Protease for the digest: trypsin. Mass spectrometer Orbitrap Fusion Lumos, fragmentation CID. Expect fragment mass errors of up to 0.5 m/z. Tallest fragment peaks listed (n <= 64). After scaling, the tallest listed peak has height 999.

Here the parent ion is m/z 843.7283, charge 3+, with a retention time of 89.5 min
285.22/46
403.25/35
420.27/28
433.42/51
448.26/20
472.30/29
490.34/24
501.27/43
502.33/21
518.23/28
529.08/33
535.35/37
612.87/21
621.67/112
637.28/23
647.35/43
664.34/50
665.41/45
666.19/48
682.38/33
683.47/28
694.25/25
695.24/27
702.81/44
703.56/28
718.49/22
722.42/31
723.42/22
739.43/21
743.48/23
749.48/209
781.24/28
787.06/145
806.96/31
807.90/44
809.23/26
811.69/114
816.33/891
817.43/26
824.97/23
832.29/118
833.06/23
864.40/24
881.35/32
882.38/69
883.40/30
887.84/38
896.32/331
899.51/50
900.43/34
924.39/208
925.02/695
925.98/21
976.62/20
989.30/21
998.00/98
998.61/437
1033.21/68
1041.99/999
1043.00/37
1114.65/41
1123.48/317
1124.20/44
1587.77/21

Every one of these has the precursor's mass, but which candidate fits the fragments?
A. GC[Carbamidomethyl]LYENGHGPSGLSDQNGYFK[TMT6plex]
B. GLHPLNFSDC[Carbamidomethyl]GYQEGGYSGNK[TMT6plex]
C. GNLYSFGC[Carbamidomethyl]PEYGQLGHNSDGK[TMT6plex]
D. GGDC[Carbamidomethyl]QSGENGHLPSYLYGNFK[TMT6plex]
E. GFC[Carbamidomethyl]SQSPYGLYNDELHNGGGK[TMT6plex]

Answer: C (GNLYSFGC[Carbamidomethyl]PEYGQLGHNSDGK[TMT6plex]). In terms of matched b and y ions, the counts are 2 for A, 6 for B, 17 for C, 3 for D and 3 for E.

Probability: 99%
Annotated peaks: 433.42 [y2 +GK[TMT6plex]] | 749.48 [y5 +NSD] | 472.30 [y7²⁺ +GH] | 621.67 [y10²⁺ +GQL] | 816.33 [y13²⁺ +PEY] | 896.32 [y14²⁺ +C[Carbamidomethyl]] | 924.39 [y15²⁺ +G] | 998.00 [y16²⁺ +F] | 1123.48 [y18²⁺ +YS] | 787.06 [y19³⁺ +L] | 285.22 [b3 +GNL] | 448.26 [b4 +Y] | 535.35 [b5 +S] | 682.38 [b6 +F] | 739.43 [b7 +G] | 899.51 [b8 +C[Carbamidomethyl]] | 518.23 [b5-NH3] | 722.42 [b7-NH3] | 881.35 [b8-H2O] | 900.43 [b8 iso1]